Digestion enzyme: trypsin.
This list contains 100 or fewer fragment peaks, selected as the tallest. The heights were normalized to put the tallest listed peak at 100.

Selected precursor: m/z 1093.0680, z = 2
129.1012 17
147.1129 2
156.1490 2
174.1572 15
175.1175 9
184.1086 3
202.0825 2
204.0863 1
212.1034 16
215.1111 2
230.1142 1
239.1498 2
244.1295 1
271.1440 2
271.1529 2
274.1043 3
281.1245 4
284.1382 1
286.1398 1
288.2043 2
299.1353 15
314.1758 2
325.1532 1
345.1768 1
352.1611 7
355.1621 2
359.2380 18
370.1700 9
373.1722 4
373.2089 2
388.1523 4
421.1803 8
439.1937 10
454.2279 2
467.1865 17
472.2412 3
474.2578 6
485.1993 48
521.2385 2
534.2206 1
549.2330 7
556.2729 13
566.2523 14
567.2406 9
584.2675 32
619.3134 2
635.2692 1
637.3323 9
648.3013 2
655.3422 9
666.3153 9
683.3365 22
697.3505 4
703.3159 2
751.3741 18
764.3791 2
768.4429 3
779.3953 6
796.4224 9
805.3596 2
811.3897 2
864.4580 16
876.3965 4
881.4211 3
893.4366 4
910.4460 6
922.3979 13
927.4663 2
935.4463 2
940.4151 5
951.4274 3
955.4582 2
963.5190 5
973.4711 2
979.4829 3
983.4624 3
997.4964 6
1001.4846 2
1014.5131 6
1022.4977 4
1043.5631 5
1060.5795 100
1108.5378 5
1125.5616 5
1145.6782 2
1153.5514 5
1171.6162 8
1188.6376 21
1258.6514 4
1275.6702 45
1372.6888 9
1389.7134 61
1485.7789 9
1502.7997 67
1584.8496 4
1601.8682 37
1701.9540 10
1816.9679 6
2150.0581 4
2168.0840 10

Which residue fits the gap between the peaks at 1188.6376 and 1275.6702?
The separation is 87.0326, consistent with serine (S) at residue mass 87.0320.

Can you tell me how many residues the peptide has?
The peptide is 20 residues long.

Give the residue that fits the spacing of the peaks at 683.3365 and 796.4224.
Gap of 113.0859 observed, consistent with residue mass 113.0841 for leucine or isoleucine (L/I).

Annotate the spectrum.
mz,ion
175.1175,y1 +R
288.2043,y2 +L
359.2380,y3 +A
637.3323,y5 +YD
751.3741,y6 +N
864.4580,y7 +L
963.5190,y8 +V
1060.5795,y9 +P
1188.6376,y10 +Q
1275.6702,y11 +S
1389.7134,y12 +N
1502.7997,y13 +L
1601.8682,y14 +V
212.1034,b2 +PN
299.1353,b3 +S
370.1700,b4 +A
485.1993,b5 +D
584.2675,b6 +V
683.3365,b7 +V
796.4224,b8 +L
997.4964,b10 +NS
1125.5616,b11 +Q
1171.6162,y10-NH3
1258.6514,y11-NH3
1372.6888,y12-NH3
1485.7789,y13-NH3
1584.8496,y14-NH3
281.1245,b3-H2O
352.1611,b4-H2O
467.1865,b5-H2O
566.2523,b6-H2O
567.2406,b6-NH3
666.3153,b7-NH3
779.3953,b8-NH3
893.4366,b9-NH3
979.4829,b10-H2O
1108.5378,b11-NH3
184.1086,a2
556.2729,a6
655.3422,a7
202.0825,NS internal
274.1043,SAD internal
286.1398,ADV internal
373.1722,SADV internal

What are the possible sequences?
PNSADVVLNSQPVLNYDALR
Certainty: 98%

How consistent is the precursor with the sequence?
The computed m/z is 1093.0660; the error is therefore +1.8 ppm.

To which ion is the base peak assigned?
m/z 1060.5795 is identified as y9, representing the last 9 residues (PVLNYDALR), charge 1+.

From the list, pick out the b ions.
b2, b3, b4, b5, b6, b7, b8, b10 and b11.

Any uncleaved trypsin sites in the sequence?
It has none.